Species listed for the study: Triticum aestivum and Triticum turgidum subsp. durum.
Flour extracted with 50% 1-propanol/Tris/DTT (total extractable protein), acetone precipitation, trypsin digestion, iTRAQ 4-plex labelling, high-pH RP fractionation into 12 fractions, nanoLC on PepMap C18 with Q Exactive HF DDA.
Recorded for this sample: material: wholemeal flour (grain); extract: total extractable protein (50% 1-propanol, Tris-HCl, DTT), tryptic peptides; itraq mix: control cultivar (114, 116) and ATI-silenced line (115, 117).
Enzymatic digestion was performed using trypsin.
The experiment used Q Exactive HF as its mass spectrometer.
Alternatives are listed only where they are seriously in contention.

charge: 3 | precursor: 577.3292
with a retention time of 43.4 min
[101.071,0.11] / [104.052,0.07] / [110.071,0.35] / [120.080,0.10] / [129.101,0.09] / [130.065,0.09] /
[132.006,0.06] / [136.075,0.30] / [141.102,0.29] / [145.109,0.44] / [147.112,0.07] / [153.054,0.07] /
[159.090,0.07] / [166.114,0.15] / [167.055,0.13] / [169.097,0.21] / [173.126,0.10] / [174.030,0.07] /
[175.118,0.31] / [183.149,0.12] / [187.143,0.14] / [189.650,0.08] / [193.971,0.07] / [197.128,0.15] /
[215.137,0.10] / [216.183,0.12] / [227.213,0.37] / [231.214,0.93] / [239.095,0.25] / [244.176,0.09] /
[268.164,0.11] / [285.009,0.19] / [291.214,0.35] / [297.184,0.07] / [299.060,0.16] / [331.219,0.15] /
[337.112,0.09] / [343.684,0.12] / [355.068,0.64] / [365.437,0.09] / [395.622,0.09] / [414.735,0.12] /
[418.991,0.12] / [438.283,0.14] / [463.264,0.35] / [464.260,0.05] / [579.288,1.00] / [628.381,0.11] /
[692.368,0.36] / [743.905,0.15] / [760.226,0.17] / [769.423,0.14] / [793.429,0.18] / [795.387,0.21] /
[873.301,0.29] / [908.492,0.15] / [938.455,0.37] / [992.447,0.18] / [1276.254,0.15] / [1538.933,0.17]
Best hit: (itraq4)-VYGDIIPPTLADRR
Conf.: 99%
Modifications: an iTRAQ 4-plex tag on the N-terminus
Elemental formula: C75[13C]3H128N21[15N]O22
Calculated monoisotopic mass: 1728.9645 Da
Matched intensity: 32%
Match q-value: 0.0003
Precursor neutral mass: 1728.966 Da
Order not fixed by the main ion series: Y2-G3, P8-D12
Peak assignments: {"175.118": "y1", "331.219": "y2", "166.114": "y2²⁺", "414.735": "y7²⁺", "463.264": "y8²⁺", "743.905": "y13²⁺", "244.176": "b1", "464.260": "b3", "579.288": "b4", "692.368": "b5", "908.492": "y8-NH3", "769.423": "b13-H2O²⁺", "216.183": "a1", "136.075": "imm(Y)", "145.109": "tag ion"}